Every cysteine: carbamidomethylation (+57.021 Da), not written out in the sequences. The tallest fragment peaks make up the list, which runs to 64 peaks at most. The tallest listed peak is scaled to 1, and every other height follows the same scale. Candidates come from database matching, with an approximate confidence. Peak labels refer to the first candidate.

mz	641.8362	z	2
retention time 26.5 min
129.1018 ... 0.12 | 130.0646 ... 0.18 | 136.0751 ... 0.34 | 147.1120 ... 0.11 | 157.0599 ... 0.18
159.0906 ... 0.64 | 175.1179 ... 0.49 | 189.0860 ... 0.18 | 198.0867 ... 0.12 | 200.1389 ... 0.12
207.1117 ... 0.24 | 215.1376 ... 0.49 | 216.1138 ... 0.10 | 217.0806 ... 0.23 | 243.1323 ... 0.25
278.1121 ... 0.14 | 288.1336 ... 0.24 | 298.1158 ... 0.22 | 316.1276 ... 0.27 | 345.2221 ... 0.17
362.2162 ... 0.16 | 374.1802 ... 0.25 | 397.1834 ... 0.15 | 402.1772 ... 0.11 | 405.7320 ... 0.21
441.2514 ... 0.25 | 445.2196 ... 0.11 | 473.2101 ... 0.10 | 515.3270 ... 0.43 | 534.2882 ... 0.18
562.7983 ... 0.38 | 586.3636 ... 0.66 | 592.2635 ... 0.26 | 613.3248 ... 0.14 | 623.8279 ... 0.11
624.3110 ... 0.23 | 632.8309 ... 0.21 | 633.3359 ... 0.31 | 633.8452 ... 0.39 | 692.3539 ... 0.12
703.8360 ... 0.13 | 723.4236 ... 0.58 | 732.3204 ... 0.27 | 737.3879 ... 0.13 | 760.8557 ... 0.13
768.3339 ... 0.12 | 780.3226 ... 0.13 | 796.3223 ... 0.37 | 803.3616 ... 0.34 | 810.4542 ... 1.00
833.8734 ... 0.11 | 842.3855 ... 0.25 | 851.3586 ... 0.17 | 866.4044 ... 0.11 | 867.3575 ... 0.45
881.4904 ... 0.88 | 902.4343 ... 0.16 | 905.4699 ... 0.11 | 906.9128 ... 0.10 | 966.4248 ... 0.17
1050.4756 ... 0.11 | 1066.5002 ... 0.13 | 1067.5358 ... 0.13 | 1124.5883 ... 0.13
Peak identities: {"175.1179": "y1 +R", "345.2221": "y3 +AV", "515.3270": "y5 +GI", "586.3636": "y6 +A", "723.4236": "y7 +H", "362.2162": "y7(2+)", "810.4542": "y8 +S", "405.7320": "y8(2+)", "881.4904": "y9 +A", "441.2514": "y9(2+)", "534.2882": "y10(2+) +W", "1124.5883": "y11 +G", "562.7983": "y11(2+)", "613.3248": "y12(2+) +T", "402.1772": "b4", "473.2101": "b5 +A", "768.3339": "b8 +SHA", "198.0867": "b3-H2O", "374.1802": "a4", "445.2196": "a5", "632.8309": "p-H2O(2+)", "159.0906": "imm W", "633.3359": "p-H2O(2+) iso1"}
Leading candidate: GTGWASHAGIAVR
Posterior probability: 0.99
Modifications: none
Monoisotopic mass: 1281.6578 Da
Precursor mass error: +0.0 ppm
Bonds covered: 10 of 12
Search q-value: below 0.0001
Protein match: COP9/Signalosome and eIF3 complex-shared subunit 1 (cif-1, Q94261)
Location: 100-112
Taxon: Caenorhabditis elegans
Order taken from the database: G9-I10, A11-V12

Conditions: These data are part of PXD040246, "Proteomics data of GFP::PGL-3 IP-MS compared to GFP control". Organism of origin: Caenorhabditis elegans. Conditions of this sample: material: embryos; treatment: heat stress (26 °C); extract: GFP-Trap immunoprecipitation. The protein sample was treated with trypsin for digestion. The mass spectrometer used was Orbitrap Exploris 480, with HCD as the fragmentation method.